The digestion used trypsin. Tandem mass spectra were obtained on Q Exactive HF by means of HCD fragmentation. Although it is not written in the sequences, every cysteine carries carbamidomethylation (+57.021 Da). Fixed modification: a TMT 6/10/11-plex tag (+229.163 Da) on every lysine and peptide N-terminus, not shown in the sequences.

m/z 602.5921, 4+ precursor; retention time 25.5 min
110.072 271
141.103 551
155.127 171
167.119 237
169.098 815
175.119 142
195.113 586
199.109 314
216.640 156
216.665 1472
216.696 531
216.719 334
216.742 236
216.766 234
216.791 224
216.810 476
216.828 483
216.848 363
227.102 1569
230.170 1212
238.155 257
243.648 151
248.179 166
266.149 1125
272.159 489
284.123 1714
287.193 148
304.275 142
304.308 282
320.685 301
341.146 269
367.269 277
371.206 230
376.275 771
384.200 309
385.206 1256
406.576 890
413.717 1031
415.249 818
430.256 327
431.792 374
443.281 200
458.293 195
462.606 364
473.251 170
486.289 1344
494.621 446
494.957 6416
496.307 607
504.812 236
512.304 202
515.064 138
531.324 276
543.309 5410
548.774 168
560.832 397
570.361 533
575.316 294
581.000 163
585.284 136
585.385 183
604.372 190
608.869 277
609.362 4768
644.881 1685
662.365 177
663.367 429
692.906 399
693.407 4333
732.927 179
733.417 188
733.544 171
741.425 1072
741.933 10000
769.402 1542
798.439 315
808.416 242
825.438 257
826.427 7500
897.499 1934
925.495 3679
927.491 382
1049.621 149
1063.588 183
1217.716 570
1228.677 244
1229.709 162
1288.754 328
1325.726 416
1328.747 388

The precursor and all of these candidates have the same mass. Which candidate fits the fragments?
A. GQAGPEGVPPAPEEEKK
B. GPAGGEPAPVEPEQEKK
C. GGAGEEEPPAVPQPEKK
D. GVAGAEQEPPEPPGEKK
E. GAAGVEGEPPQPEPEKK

A, that is, GQAGPEGVPPAPEEEKK. Count the b and y ions that match: 21 for A, 7 for B, 6 for C, 5 for D and 6 for E.

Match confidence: firm
Annotated peaks:
741.933 → y9++
826.427 → b7+
494.957 → y9+++
543.309 → b4+
609.362 → y6++
693.407 → y8++
925.495 → b8+
897.499 → a8+
284.123 → int. GPE
644.881 → y7++
227.102 → int. PE
769.402 → b6+
486.289 → b3+
230.170 → whole tag
266.149 → int. PPA
406.576 → y6+++
415.249 → b2+
169.098 → int. PA
376.275 → y1+
195.113 → int. PP
1217.716 → y6+
141.103 → int. PA-CO
560.832 → y5++
431.792 → y3++
462.606 → y8+++
1288.754 → y7+
430.256 → y7+++
199.109 → int. PE-CO
367.269 → y2++
341.146 → int. GPEG
808.416 → b7-H2O+
167.119 → int. PP-CO
458.293 → a3+
733.417 → y9-NH3++
732.927 → y9-H2O++
287.193 → b1+